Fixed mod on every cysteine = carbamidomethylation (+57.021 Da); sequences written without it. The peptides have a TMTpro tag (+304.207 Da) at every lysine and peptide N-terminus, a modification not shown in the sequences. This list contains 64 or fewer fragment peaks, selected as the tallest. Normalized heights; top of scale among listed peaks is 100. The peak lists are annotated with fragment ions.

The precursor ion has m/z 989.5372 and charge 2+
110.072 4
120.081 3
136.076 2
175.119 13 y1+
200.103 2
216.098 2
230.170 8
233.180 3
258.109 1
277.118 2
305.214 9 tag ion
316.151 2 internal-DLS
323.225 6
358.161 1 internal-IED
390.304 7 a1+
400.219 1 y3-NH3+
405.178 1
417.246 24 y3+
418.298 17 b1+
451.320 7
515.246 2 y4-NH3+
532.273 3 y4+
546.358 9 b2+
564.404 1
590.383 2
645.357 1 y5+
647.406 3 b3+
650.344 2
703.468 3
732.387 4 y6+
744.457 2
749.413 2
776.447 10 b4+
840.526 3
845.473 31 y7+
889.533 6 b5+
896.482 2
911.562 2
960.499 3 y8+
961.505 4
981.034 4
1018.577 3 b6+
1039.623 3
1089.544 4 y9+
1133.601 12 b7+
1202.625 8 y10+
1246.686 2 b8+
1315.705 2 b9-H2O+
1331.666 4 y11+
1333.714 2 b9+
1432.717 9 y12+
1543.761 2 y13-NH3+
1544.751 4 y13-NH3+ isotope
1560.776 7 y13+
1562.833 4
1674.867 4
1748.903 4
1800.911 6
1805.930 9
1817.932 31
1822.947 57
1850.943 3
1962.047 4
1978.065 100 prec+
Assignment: LQTEIEDLSIDLER (0.99)
Modifications: only the fixed ones | Elemental formula: C79[13C]7H145N19[15N]2O31 | Calculated monoisotopic mass: 1977.0591 Da | Mass error: +0.4 ppm | Share of listed intensity explained: 61% | Cleavages seen: 12 of 13 | From protein: Myosin-7B isoform X2 (MYH7B, A0A9F2N8N5) | Order not shown by the fragments: L12-E13

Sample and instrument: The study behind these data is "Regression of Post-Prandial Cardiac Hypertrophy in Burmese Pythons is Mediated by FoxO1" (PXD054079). The sample is from Python bivittatus. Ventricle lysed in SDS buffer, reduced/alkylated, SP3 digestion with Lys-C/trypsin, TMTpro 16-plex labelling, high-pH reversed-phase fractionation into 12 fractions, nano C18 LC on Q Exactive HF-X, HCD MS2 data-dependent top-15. Conditions of this sample: material: heart ventricle tissue; mixed: pooled feeding timepoints (TMT multiplex). Digestion of the proteins employed trypsin. Note that the instrument was Q Exactive HF-X. Where isotope peaks gave a fragment's charge, it was converted to its singly charged m/z.